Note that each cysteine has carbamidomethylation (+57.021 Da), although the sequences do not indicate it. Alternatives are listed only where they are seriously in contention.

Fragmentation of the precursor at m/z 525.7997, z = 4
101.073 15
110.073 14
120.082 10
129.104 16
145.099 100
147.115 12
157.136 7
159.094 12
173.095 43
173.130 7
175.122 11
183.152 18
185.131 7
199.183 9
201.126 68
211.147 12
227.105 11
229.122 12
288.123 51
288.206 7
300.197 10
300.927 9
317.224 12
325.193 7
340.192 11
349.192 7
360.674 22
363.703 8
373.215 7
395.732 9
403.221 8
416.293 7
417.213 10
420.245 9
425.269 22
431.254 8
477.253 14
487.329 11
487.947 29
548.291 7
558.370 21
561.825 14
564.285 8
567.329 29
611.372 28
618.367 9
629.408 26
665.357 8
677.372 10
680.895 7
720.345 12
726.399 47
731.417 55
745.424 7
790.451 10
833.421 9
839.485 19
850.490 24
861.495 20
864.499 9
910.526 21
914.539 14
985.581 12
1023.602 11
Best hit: TADIPIEHSILAIDSVHLR (very high, 99%)
Modifications: none; Theoretical neutral mass: 2099.1375 Da; Share of listed intensity explained: 58%; Cleavages seen: 13 of 18; Stretches of unproven order: T1-A2, P5-I6, H8-I10, S15-V16
Ions assigned:
- 175.122: y1
- 288.206: y2
- 425.269: y3
- 611.372: y5
- 726.399: y6
- 363.703: y6²⁺
- 839.485: y7
- 420.245: y7²⁺
- 910.526: y8
- 1023.602: y9
- 680.895: y12²⁺
- 745.424: y13²⁺
- 850.490: y15²⁺
- 567.329: y15³⁺
- 173.095: b2
- 288.123: b3
- 145.099: a2
- 157.136: LA-CO internal
- 173.130: SI-CO internal
- 183.152: IP-CO internal
- 185.131: LA internal
- 201.126: SI internal
- 211.147: IP internal
- 229.122: DI internal
- 340.192: PIE internal
- 477.253: PIEH internal
- 564.285: PIEHS internal
- 677.372: PIEHSI internal
- 110.073: imm. H

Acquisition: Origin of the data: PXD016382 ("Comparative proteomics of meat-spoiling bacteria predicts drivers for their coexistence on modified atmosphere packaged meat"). Cleavage enzyme: trypsin. Precursors were fragmented using HCD; instrument: Q Exactive HF-X.